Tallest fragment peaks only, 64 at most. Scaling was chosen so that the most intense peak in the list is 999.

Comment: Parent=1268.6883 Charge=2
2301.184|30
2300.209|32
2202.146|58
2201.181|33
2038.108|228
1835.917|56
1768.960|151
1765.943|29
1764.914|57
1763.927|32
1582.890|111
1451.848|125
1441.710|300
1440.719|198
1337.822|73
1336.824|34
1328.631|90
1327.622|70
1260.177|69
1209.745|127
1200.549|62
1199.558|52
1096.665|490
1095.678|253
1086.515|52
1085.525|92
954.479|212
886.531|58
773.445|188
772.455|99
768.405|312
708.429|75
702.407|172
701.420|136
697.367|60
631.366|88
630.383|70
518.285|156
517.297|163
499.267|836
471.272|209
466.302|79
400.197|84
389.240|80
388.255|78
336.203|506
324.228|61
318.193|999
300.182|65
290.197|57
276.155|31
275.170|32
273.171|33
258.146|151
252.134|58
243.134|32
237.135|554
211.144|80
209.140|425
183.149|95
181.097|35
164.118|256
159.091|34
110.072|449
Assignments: 110.072 Imm-H, 159.091 Imm-W, 183.149 int(LP-CO), 209.140 a2, 211.144 int(LP), 237.135 b2, 243.134 int(IE), 258.146 y2-H2O, 276.155 y2, 318.193 b3-H2O, 324.228 int(LPL), 336.203 b3, 389.240 y3, 466.302 int(PLLAA), 471.272 a4, 499.267 b4, 518.285 y4, 631.366 y5, 697.367 b6, 702.407 y6, 768.405 b7, 773.445 y7, 886.531 y8, 954.479 b8, 1085.525 b9, 1096.665 y10, 1199.558 b10, 1209.745 y11, 1260.177 prec-NH3++, 1327.622 b11, 1328.631 b11 isotope, 1337.822 y12, 1440.719 b12, 1451.848 y13, 1582.890 y14, 1763.927 b15, 1768.960 y15, 2038.108 y18, 2201.181 y19, 2300.209 y20
Top hit: HVVYPTAWMNQLPLLAAIEIQ[+0.9840]K
Conf.: 99%
PTMs: deamidation on Q21; Chemical formula: C119H186N28O31S; Mass error: +2.4 ppm; Cleavages seen: 17 of 21; From protein: Biotinidase (BTD, P43251); Location: 265-286; Protein's organism: Homo sapiens; Residues the ladder does not order: H1-V2, P5-T6, P13-L14, Q21-K22

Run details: organism=Homo sapiens. The digest was prepared with trypsin. Fragmented using HCD.